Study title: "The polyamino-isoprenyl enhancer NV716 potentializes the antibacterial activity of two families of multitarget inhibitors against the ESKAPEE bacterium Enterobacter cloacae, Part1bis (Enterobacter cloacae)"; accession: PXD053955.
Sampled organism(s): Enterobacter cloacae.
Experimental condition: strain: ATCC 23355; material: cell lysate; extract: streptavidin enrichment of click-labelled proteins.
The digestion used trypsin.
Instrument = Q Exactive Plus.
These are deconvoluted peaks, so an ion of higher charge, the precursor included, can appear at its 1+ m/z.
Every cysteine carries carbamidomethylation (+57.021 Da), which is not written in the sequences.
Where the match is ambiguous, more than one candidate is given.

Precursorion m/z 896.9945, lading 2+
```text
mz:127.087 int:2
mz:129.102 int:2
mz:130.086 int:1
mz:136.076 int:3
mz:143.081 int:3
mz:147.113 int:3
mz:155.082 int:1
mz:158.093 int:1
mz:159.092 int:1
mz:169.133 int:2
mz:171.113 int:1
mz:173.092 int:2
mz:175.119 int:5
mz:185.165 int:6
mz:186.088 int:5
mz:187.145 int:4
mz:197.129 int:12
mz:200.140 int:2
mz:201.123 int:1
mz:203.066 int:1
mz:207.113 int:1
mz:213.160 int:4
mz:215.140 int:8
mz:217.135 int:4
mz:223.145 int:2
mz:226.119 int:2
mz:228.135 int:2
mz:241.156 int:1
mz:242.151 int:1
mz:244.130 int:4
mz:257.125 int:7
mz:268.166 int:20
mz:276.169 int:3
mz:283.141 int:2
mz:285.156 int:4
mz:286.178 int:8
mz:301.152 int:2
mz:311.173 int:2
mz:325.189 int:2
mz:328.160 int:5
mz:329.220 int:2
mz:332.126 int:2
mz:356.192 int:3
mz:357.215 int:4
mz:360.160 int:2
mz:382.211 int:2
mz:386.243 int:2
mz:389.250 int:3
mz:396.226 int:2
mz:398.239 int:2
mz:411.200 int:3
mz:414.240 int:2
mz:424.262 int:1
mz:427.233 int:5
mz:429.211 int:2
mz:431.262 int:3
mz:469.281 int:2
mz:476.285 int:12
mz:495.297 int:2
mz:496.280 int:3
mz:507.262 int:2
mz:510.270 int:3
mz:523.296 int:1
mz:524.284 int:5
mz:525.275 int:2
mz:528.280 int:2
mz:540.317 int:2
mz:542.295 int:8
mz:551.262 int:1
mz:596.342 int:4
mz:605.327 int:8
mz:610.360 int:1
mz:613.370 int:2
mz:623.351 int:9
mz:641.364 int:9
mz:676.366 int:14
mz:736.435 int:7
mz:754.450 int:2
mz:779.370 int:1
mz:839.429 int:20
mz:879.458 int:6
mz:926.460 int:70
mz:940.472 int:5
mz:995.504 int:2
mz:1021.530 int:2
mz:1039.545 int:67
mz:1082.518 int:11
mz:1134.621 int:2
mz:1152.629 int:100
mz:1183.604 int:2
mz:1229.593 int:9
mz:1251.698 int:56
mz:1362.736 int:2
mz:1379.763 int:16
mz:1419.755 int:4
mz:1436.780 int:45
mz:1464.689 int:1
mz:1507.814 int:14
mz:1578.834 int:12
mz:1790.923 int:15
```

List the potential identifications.
  LTAAGQVLLSYAESITR 99%

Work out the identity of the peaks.
immonium Y at 136.08, internal AA at 143.08, internal TA-H2O at 155.08, y1-NH3 at 158.09, internal TA at 173.09, y1 at 175.12, internal VL-CO at 185.17, internal GQ at 186.09, a2 at 187.15, b2-H2O at 197.13, internal QV-CO at 200.14, internal LS at 201.12, internal VL at 213.16, b2 at 215.14, internal TAA-H2O at 226.12, internal QV at 228.14, internal TAA at 244.13, internal AGQ at 257.13, b3-H2O at 268.17, y2 at 276.17, internal GQV at 285.16, b3 at 286.18, internal TAAG at 301.15, internal AAGQ at 328.16, a4 at 329.22, internal AGQV at 356.19, b4 at 357.22, a5 at 386.24, y3 at 389.25, b5-H2O at 396.23, internal GQVL at 398.24, b5 at 414.24, y4 at 476.29, b6-H2O at 524.28, b6 at 542.30, y5 at 605.33, a7 at 613.37, b7-H2O at 623.35, b7 at 641.36, y6 at 676.37, b8-H2O at 736.44, b8 at 754.45, y7 at 839.43, y8 at 926.46, y9-H2O at 1021.53, y9 at 1039.55, y10-H2O at 1134.62, y10 at 1152.63, y11 at 1251.70, y12-NH3 at 1362.74, y12 at 1379.76, y13-NH3 at 1419.76, y13 at 1436.78, y14 at 1507.81

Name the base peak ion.
m/z 1152.629, ion y10, the last 10 residues (LLSYAESITR), charge 1+.